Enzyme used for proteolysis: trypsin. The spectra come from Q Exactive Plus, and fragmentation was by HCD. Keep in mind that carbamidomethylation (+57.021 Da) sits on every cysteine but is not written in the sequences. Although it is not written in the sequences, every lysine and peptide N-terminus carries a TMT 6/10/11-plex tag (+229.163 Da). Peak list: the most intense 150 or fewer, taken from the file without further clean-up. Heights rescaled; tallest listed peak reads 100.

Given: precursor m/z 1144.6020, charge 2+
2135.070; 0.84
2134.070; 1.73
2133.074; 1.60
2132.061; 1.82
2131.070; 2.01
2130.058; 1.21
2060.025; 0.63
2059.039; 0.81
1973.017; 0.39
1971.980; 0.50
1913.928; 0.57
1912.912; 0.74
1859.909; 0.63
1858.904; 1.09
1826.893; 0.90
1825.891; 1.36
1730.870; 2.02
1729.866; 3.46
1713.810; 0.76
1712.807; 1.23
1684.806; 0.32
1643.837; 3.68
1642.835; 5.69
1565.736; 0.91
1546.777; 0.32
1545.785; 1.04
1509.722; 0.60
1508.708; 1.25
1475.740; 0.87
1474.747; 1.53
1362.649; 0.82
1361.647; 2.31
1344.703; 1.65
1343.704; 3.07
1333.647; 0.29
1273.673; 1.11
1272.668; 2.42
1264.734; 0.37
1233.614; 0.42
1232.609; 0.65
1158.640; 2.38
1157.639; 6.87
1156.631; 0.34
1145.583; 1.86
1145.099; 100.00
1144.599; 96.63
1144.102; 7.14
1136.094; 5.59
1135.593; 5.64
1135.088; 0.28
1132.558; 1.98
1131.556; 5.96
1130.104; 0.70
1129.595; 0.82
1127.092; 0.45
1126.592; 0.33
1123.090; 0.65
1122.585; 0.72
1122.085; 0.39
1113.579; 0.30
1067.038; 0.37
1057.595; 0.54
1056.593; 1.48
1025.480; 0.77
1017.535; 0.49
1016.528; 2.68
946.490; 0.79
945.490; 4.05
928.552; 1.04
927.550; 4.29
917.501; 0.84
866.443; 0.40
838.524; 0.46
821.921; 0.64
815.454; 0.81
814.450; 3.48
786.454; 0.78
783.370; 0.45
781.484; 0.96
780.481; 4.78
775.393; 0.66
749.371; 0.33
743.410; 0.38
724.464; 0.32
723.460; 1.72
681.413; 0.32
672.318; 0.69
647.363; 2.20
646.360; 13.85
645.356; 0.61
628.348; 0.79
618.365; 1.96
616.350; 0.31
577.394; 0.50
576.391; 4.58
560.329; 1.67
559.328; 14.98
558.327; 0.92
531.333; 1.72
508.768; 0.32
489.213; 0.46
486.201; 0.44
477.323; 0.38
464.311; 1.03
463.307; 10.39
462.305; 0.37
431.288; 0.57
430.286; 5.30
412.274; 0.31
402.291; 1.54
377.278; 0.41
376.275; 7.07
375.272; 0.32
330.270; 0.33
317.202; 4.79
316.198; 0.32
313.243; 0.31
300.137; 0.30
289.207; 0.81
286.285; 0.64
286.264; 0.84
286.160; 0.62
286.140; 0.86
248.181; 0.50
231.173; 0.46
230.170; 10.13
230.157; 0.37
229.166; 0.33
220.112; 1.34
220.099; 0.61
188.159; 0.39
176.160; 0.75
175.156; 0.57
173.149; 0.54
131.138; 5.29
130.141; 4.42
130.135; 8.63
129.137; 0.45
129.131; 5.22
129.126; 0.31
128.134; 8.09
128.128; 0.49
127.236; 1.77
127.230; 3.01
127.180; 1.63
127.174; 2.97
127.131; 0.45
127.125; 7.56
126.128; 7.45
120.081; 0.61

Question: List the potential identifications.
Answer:
1. SLESPAMADTEFGFISK - secure

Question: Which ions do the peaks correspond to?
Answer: {"376.28": "y1+ +K", "463.31": "y2+ +S", "576.39": "y3+ +I", "723.46": "y4+ +F", "780.48": "y5+ +G", "927.55": "y6+ +F", "1056.59": "y7+ +E", "1157.64": "y8+ +T", "1272.67": "y9+ +D", "1343.70": "y10+ +A", "1474.75": "y11+ +M", "1545.79": "y12+ +A", "1642.84": "y13+ +P", "821.92": "y13++", "1729.87": "y14+ +S", "1858.90": "y15+ +E", "1971.98": "y16+ +L", "317.20": "b1+ +S", "430.29": "b2+ +L", "559.33": "b3+ +E", "646.36": "b4+ +S", "743.41": "b5+ +P", "814.45": "b6+ +A", "945.49": "b7+ +M", "1016.53": "b8+ +A", "1131.56": "b9+ +D", "1232.61": "b10+ +T", "1361.65": "b11+ +E", "1508.71": "b12+ +F", "1565.74": "b13+ +G", "1712.81": "b14+ +F", "1825.89": "b15+ +I", "1912.91": "b16+ +S", "412.27": "b2-H2O+", "628.35": "b4-H2O+", "289.21": "a1+", "402.29": "a2+", "531.33": "a3+", "618.37": "a4+", "786.45": "a6+", "917.50": "a7+", "1333.65": "a11+", "1684.81": "a14+", "1135.59": "prec-H2O++", "1144.60": "prec++", "300.14": "internal-PAM", "486.20": "internal-PAMAD", "120.08": "imm F", "230.17": "intact tag", "126.13": "reporter ion", "127.13": "reporter ion", "127.13": "reporter ion", "128.13": "reporter ion", "128.13": "reporter ion", "129.13": "reporter ion", "129.13": "reporter ion", "129.14": "reporter ion", "130.14": "reporter ion", "130.14": "reporter ion", "131.14": "reporter ion", "231.17": "intact tag isotope", "377.28": "y1+ isotope", "431.29": "b2+ isotope", "464.31": "y2+ isotope", "560.33": "b3+ isotope", "577.39": "y3+ isotope", "647.36": "b4+ isotope", "724.46": "y4+ isotope", "781.48": "y5+ isotope", "815.45": "b6+ isotope", "928.55": "y6+ isotope", "946.49": "b7+ isotope", "1017.54": "b8+ isotope", "1057.60": "y7+ isotope", "1132.56": "b9+ isotope", "1136.09": "prec-H2O++ isotope", "1145.10": "prec++ isotope", "1158.64": "y8+ isotope", "1233.61": "b10+ isotope", "1273.67": "y9+ isotope", "1344.70": "y10+ isotope", "1362.65": "b11+ isotope", "1475.74": "y11+ isotope", "1509.72": "b12+ isotope", "1546.78": "y12+ isotope", "1643.84": "y13+ isotope", "1713.81": "b14+ isotope", "1730.87": "y14+ isotope", "1826.89": "b15+ isotope", "1859.91": "y15+ isotope"}
Likely also present: ETMASFEPTIDYVVTK (2+, m/z 1145.11): y2+ 477.32, b5+ 749.37, y5+ 838.52, b7+ 1025.48, y9+ 1264.73, b15+ 1913.93